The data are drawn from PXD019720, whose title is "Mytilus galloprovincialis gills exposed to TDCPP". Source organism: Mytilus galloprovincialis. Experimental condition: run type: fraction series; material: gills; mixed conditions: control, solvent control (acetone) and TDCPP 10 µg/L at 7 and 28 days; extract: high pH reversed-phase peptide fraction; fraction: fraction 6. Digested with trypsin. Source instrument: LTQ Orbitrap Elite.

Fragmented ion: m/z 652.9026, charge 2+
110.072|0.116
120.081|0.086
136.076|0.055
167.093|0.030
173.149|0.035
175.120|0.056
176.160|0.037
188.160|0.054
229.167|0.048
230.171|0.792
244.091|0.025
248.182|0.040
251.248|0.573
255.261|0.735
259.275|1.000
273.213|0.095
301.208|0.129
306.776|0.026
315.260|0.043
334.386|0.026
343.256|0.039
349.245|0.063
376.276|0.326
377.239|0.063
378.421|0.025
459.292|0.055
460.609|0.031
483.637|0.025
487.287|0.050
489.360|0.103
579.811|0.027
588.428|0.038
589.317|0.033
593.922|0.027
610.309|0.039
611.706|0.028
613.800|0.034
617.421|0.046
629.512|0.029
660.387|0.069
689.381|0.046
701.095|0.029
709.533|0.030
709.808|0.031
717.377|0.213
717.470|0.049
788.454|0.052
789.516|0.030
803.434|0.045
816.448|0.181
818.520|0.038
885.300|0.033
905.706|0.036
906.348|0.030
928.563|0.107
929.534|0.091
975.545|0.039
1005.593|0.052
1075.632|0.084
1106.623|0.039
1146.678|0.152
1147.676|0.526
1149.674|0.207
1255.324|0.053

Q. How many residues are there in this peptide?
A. A total of 7 residues.

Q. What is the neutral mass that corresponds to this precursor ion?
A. Subtract 1.00728 from the m/z and multiply the result by 2: 1303.791 Da.

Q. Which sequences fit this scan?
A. (tmt)-AWTEVLK(tmt)
Confidence: secure
Runners-up: -

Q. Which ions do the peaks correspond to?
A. 376.276 (y1), 489.360 (y2), 588.428 (y3), 717.470 (y4), 818.520 (y5), 301.208 (b1), 487.287 (b2), 717.377 (b4), 816.448 (b5), 929.534 (b6), 273.213 (a1), 459.292 (a2), 689.381 (a4), 788.454 (a5), 230.171 (cleaved tag)

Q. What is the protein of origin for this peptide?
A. Dynein heavy chain 1, cytosolic (MGAL_10B092103, A0A8B6BSM2), residues 808 to 814.

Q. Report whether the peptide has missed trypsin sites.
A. No missed cleavages.

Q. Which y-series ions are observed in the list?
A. y1, y2, y3, y4 and y5.

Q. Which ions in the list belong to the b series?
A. b1, b2, b4, b5 and b6.